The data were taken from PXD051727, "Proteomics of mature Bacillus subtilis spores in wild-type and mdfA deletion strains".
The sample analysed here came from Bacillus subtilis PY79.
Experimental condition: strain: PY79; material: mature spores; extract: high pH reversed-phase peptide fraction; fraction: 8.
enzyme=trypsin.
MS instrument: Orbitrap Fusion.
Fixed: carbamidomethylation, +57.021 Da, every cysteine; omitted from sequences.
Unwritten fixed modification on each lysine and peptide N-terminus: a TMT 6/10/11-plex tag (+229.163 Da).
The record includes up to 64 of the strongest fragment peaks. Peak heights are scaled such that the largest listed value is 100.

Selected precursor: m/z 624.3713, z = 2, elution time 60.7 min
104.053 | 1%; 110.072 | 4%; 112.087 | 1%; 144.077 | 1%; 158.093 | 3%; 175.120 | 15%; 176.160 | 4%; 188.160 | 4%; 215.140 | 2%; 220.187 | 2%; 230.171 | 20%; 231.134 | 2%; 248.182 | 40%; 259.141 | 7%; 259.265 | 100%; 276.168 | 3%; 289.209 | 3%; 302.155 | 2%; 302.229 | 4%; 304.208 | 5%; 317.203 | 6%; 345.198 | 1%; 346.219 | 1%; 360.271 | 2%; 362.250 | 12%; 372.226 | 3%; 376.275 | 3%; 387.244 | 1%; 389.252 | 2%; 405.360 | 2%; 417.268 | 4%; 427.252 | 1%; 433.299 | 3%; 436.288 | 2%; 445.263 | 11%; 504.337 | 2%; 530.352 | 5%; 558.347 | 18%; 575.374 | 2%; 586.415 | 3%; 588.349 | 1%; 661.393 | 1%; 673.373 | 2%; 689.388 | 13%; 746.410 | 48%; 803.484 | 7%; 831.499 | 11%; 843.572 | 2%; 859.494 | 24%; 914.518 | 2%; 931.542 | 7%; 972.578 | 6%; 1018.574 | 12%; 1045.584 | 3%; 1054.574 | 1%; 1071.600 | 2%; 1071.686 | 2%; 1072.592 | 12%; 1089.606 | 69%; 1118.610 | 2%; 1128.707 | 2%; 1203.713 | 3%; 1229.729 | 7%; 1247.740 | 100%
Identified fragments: 175.120: y1, 276.168: y2, 389.252: y3, 803.484: y7, 931.542: y8, 317.203: b1, 445.263: b2, 558.347: b3, 689.388: b4, 746.410: b5, 859.494: b6, 972.578: b7, 158.093: y1-NH3, 259.141: y2-NH3, 372.226: y3-NH3, 673.373: y6-NH3, 914.518: y8-NH3, 427.252: b2-H2O, 289.209: a1, 417.268: a2, 530.352: a3, 661.393: a4, 831.499: a6, 1247.740: prec, 302.155: int. LMG, 104.053: Imm-M, 112.087: Imm-R-NH3, 230.171: tag ion
Hits:
  SQLMGIITR | 99%
Modified residues: only the fixed ones
Theoretical neutral mass: 1246.7270 Da
Mass error: +0.8 ppm
Intensity explained: 51%
Bonds covered: 8 of 8
Precursor neutral mass: 1246.728 Da